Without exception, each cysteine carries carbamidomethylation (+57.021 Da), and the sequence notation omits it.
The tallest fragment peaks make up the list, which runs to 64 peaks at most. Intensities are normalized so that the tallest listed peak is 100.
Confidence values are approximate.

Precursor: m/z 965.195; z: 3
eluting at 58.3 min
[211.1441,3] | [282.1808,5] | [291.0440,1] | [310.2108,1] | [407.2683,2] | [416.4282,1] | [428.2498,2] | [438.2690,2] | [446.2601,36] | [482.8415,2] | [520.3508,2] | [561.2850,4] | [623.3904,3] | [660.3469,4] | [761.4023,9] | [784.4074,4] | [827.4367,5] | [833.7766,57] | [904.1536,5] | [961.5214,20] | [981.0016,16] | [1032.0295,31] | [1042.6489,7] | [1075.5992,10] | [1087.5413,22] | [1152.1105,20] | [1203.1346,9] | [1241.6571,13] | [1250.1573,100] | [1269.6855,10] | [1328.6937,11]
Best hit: ALPLPVLQTGSYGTNLGHLSLTVDPTTK (90%)
Formula: C130H213N33O41; Backbone bonds with an ion: 10 of 27; Protein: Secreted 5'-nucleotidase (CMN_01095, A0AAI8ZHI1); Protein's organism: Clavibacter nebraskensis; Observed mass: 2892.563 Da
Explained peaks: 446.26 -> y4, 561.29 -> y5, 660.35 -> y6, 761.40 -> y7, 961.52 -> y9, 827.44 -> y16++, 981.00 -> y19++, 1152.11 -> y22++, 1250.16 -> y24++, 282.18 -> b3, 428.25 -> y4-H2O, 1241.66 -> y24-NH3++, 211.14 -> int. LP, 310.21 -> int. LPV, 438.27 -> int. PVLQ, 520.35 -> int. PLPVL

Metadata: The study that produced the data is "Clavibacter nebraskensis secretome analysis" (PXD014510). Taxonomy: Clavibacter nebraskensis NCPPB 2581. Cells removed by centrifugation and filtration; filtrate concentrated (10 kDa), TCA-acetone precipitation, reduction, alkylation, dialysis, trypsin digestion, C18 desalting; nanoLC (C18, 120 min gradient) Q Exactive. Enzyme used for proteolysis: trypsin. MS instrument: Q Exactive.